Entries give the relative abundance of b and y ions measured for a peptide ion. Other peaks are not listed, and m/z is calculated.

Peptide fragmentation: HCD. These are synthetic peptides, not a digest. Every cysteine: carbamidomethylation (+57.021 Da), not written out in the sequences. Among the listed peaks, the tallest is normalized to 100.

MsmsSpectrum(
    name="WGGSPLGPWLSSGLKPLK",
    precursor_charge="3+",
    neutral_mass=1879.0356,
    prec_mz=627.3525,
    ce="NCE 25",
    ms2=[(147.113,7.9,"y1"),(244.108,16.3,"b2"),(301.130,7.8,"b3"),(357.250,13.7,"y3"),(371.745,2.8,"y7^2+"),(388.162,20.0,"b4"),(415.261,4.5,"y8^2+"),(485.345,2.8,"y4"),(598.298,3.9,"b6"),(613.369,12.8,"y11^2+"),(641.880,29.4,"y12^2+"),(655.320,3.9,"b7"),(655.450,7.2,"y6"),(698.422,7.0,"y13^2+"),(742.482,5.9,"y7"),(746.948,100.0,"y14^2+"),(790.464,13.8,"y15^2+"),(818.975,38.3,"y16^2+"),(829.514,23.1,"y8"),(847.485,77.4,"y17^2+"),(867.472,5.1,"b17^2+"),(938.452,3.4,"b9"),(942.598,5.5,"y9"),(1225.730,2.8,"y11"),(1282.752,2.7,"y12")]
)

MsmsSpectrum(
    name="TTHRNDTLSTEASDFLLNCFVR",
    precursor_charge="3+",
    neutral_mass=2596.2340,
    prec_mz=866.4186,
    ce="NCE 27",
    ms2=[(175.119,33.4,"y1"),(581.286,27.4,"y4"),(628.797,50.1,"b11^2+"),(664.315,73.7,"b12^2+"),(671.335,13.9,"y11^2+"),(695.329,79.8,"y5"),(765.345,93.7,"b14^2+"),(808.413,100.0,"y6"),(838.879,69.0,"b15^2+"),(895.421,36.9,"b16^2+"),(921.497,45.5,"y7"),(939.464,28.0,"b8"),(1068.566,24.4,"y8"),(1183.593,23.5,"y9"),(1270.625,32.8,"y10"),(1341.662,28.2,"y11")]
)

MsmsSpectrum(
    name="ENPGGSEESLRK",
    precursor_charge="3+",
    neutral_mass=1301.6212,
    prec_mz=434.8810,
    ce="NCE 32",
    ms2=[(147.113,7.5,"y1"),(208.653,0.7,"y3^2+"),(244.093,11.1,"b2"),(252.169,8.7,"y4^2+"),(303.214,5.3,"y2"),(316.690,4.3,"y5^2+"),(381.211,2.7,"y6^2+"),(416.298,9.1,"y3"),(424.727,10.1,"y7^2+"),(453.238,13.4,"y8^2+"),(481.749,53.2,"y9^2+"),(503.330,31.7,"y4"),(530.275,100.0,"y10^2+"),(632.373,23.7,"y5"),(761.415,11.1,"y6"),(848.447,6.5,"y7"),(905.469,18.4,"y8"),(962.490,50.4,"y9")]
)

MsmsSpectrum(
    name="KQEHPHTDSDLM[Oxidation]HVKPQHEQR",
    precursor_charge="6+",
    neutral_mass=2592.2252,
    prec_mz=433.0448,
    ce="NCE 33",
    ms2=[(175.119,45.8,"y1"),(253.130,5.2,"b6^3+"),(257.161,4.1,"b2"),(262.135,6.6,"b4^2+"),(265.468,1.8,"y6^3+"),(285.143,35.6,"y4^2+"),(303.178,82.4,"y2"),(308.167,2.1,"y7^3+"),(325.154,7.5,"b8^3+"),(341.189,3.5,"y8^3+"),(354.165,7.9,"b9^3+"),(379.191,15.6,"b6^2+"),(386.203,8.8,"b3"),(386.876,80.3,"y9^3+"),(392.507,3.8,"b10^3+"),(397.699,100.0,"y6^2+"),(429.714,5.0,"b7^2+"),(432.220,73.2,"y3"),(435.888,26.6,"y10^3+"),(461.746,62.8,"y7^2+"),(473.582,15.8,"y11^3+"),(479.214,12.8,"b12^3+"),(487.228,17.8,"b8^2+"),(511.281,36.9,"y8^2+"),(511.925,14.8,"y12^3+"),(523.262,26.7,"b4"),(530.744,4.9,"b9^2+"),(540.935,11.9,"y13^3+"),(569.279,50.5,"y4"),(579.278,11.8,"y14^3+"),(579.810,42.9,"y9^2+"),(588.257,19.6,"b10^2+"),(620.315,7.2,"b5"),(644.799,5.7,"b11^2+"),(653.328,7.8,"y10^2+"),(697.338,13.0,"y5"),(767.383,3.0,"y12^2+"),(794.390,60.8,"y6"),(922.485,17.9,"y7"),(1021.554,4.5,"y8")]
)

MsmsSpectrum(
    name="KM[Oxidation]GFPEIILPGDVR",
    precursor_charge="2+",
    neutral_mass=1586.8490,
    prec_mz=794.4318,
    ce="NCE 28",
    ms2=[(175.119,7.7,"y1"),(274.187,100.0,"y2"),(276.138,8.0,"b2"),(333.159,1.7,"b3"),(480.228,32.1,"b4"),(543.289,34.1,"y5"),(554.822,5.3,"y10^2+"),(656.373,18.4,"y6"),(706.323,4.7,"b6"),(730.384,4.6,"y13^2+"),(769.457,16.8,"y7"),(819.407,7.7,"b7"),(882.541,8.9,"y8"),(932.491,9.1,"b8"),(1011.583,5.0,"y9"),(1045.575,14.6,"b9"),(1108.636,99.0,"y10"),(1255.704,4.2,"y11"),(1312.726,20.4,"y12"),(1314.676,28.0,"b12"),(1459.761,6.5,"y13")]
)

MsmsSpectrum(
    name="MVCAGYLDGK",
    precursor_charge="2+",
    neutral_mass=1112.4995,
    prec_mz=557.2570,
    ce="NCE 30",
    ms2=[(147.113,5.7,"y1"),(204.134,16.9,"y2"),(231.116,24.0,"b2"),(319.161,16.4,"y3"),(391.147,11.8,"b3"),(432.245,15.0,"y4"),(442.203,16.2,"y8^2+"),(491.737,4.8,"y9^2+"),(595.309,7.1,"y5"),(652.330,38.8,"y6"),(723.367,38.6,"y7"),(883.398,100.0,"y8"),(982.466,15.6,"y9")]
)